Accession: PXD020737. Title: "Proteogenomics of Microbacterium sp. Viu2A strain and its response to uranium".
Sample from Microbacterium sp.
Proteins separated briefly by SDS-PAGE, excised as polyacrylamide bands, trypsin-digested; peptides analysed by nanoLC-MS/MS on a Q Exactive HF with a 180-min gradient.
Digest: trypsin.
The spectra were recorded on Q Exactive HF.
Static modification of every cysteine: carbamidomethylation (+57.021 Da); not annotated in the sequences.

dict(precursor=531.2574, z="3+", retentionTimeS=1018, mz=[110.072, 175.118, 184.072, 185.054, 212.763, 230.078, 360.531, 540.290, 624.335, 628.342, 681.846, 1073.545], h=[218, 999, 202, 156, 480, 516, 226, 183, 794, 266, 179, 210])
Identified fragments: y1 +R at 175.118; y6 at 628.342; y10^2 at 540.290; y12^2 +PA at 624.335; y13^2 +D at 681.846; b2 +ND at 230.078; imm. H at 110.072
Putative peptide: NDDPAHASRPGAIDR
Probability: 90%
Modifications: none
Molecular formula: C64H102N24O24
Mass error: +0.3 ppm
Intensity explained: 71%
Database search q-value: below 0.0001
Observed mass: 1590.750 Da